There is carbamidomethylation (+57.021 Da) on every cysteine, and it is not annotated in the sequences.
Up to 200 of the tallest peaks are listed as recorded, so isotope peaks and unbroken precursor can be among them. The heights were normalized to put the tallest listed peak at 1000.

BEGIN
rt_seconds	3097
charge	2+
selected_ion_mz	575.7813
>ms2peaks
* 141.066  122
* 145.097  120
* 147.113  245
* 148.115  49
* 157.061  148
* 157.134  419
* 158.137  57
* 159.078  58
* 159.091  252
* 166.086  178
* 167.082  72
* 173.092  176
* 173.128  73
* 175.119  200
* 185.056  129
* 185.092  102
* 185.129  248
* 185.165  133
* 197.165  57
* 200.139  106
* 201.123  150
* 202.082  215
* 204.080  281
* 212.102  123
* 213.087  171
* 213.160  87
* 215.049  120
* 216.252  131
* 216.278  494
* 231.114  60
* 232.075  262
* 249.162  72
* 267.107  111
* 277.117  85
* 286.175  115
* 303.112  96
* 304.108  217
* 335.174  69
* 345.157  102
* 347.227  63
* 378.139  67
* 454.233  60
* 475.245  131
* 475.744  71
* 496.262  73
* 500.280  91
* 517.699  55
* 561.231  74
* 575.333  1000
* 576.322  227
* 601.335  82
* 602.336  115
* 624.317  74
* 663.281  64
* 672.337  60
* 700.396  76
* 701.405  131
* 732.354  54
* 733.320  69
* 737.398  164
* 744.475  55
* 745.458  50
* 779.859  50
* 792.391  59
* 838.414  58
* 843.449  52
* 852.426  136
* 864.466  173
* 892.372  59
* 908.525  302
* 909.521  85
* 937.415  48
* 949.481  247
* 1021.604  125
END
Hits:
#1 SNPDIQAFMK	99%
Mods: none; Mass error: -0.7 ppm; Share of listed intensity explained: 15%; Bond coverage: 6 of 9; Species: Bos taurus; Precursor neutral mass: 1149.548 Da; Residues whose order the peaks leave open: S1-N2, A7-M9
Ion assignments:
y1 147.113
y1+i 148.115
b2-NH3 185.056
b2 202.082
y8²⁺ 475.245
y8²⁺+i 475.744
y4 496.262
y5 624.317
y6 737.398
y7 852.426
y8 949.481

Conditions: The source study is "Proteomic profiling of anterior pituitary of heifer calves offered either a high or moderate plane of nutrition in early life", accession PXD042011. Sample species: Bos taurus. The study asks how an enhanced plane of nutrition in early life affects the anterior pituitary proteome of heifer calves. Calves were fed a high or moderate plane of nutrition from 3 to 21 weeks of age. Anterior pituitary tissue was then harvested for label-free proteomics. Sample conditions: material: anterior pituitary; treatment: high plane of nutrition; time: 21 weeks of age. Digestion: trypsin. Instrument: Q Exactive HF (fragmentation by HCD).